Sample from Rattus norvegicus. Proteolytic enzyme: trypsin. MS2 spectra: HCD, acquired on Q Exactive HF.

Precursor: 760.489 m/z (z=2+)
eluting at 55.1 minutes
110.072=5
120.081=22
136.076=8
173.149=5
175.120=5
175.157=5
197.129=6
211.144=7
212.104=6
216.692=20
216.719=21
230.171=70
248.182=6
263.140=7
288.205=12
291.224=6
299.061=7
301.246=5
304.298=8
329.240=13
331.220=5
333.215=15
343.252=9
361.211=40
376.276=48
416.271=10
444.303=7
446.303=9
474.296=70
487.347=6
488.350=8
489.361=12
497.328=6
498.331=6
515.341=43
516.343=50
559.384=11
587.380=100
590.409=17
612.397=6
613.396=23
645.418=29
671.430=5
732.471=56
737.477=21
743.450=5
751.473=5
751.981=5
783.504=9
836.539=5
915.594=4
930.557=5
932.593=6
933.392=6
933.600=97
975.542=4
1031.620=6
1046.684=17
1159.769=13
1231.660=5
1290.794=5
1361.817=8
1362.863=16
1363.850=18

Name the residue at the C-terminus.
Residue: lysine (K).

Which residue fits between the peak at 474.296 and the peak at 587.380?
The match is leucine or isoleucine (L/I): gap 113.084, residue mass 113.084.

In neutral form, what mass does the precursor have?
From (m/z − 1.00728) × 2 we get 1518.963 Da.

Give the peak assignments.
120.081 = imm. F, 197.129 = internal PV, 211.144 = internal LP, 230.171 = intact tag, 333.215 = a1+, 361.211 = b1+, 376.276 = y1+, 446.303 = a2+, 474.296 = b2+, 489.361 = y2+, 559.384 = a3+, 587.380 = b3+, 590.409 = y3+, 737.477 = y4+, 751.981 = precursor-NH3++, 783.504 = b5+, 836.539 = y5+, 915.594 = y6-H2O+, 933.600 = y6+, 1031.620 = b7+, 1046.684 = y7+, 1159.769 = y8+

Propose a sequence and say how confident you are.
(tmt)-MLLPVFTLK(tmt) (high)

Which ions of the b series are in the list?
b1, b2, b3, b5 and b7.

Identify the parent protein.
BBSome complex member BBS2 (Bbs2, Q99MH9), residues 1 to 9.